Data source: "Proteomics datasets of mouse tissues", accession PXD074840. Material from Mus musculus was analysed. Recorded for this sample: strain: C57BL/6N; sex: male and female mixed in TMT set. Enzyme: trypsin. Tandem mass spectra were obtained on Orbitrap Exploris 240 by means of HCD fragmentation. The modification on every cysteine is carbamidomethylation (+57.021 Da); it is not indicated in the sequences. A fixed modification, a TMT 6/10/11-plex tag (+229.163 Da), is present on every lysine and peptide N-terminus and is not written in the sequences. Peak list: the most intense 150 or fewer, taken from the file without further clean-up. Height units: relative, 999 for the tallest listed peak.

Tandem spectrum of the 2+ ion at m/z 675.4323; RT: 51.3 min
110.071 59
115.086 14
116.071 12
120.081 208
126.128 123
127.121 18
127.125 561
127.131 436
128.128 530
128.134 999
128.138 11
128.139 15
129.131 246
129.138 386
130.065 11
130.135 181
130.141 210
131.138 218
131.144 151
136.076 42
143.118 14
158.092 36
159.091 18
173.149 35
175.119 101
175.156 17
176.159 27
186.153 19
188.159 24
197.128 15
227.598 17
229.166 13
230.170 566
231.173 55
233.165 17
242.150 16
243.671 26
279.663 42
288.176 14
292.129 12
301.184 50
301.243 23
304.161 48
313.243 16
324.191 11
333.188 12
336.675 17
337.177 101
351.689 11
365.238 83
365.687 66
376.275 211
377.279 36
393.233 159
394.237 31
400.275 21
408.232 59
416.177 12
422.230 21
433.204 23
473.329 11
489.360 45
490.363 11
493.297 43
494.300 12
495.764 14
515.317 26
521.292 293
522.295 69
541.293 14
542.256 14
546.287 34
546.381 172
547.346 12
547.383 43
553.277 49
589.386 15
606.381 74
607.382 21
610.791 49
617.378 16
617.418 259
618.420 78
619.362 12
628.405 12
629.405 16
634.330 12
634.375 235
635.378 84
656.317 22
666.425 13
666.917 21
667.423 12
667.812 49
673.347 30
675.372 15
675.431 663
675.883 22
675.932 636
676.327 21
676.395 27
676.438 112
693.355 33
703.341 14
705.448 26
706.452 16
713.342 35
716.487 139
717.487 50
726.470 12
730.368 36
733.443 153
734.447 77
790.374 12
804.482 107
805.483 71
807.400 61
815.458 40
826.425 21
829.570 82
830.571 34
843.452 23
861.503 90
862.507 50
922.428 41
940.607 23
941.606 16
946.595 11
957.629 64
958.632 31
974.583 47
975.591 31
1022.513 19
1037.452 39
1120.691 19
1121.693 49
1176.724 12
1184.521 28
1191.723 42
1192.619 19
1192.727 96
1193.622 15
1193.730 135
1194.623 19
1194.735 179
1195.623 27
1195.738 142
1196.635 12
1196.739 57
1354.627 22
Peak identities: 376.275: y1 +K; 489.360: y2 +I; 546.381: y3 +G; 617.418: y4 +A; 716.487: y5 +V; 829.570: y6 +L; 957.629: y7 +Q; 393.233: b1 +Y; 521.292: b2 +Q; 634.375: b3 +L; 733.443: b4 +V; 804.482: b5 +A; 861.503: b6 +G; 974.583: b7 +I; 940.607: y7-17; 365.238: a1; 493.297: a2; 606.381: a3; 705.448: a4; 946.595: a7; 666.425: parent-18^2+; 666.917: parent-17^2+; 675.431: parent^2+; 242.150: internal QL; 136.076: imm Y; 230.170: tag ion; 126.128: reporter ion; 127.121: reporter ion; 127.125: reporter ion; 127.131: reporter ion; 128.128: reporter ion; 128.134: reporter ion; 128.138: reporter ion; 128.139: reporter ion; 129.131: reporter ion; 129.138: reporter ion; 130.135: reporter ion; 130.141: reporter ion; 131.138: reporter ion; 131.144: reporter ion; 231.173: tag ion isotope; 377.279: y1 isotope; 394.237: b1 isotope; 490.363: y2 isotope; 494.300: a2 isotope; 522.295: b2 isotope; 547.383: y3 isotope; 607.382: a3 isotope; 618.420: y4 isotope; 635.378: b3 isotope; 667.423: parent-17^2+ isotope; 675.932: parent^2+ isotope; 676.438: parent^2+ 2nd isotope; 706.452: a4 isotope; 717.487: y5 isotope; 734.447: b4 isotope; 805.483: b5 isotope; 830.571: y6 isotope; 862.507: b6 isotope; 941.606: y7-17 isotope; 958.632: y7 isotope; 975.591: b7 isotope
Ranking:
- YQLVAGIK (0.99)
Chemical formula: C58[13C]8H110N12[15N]2O15
Theoretical neutral mass: 1348.8484 Da
Matched intensity: 76%
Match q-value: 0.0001
Protein: Cystatin E/M (Cst6, Q9D1B1)
Position in protein: 79-86
Organism: Mus musculus
Precursor neutral mass: 1348.850 Da
Order taken from the database: none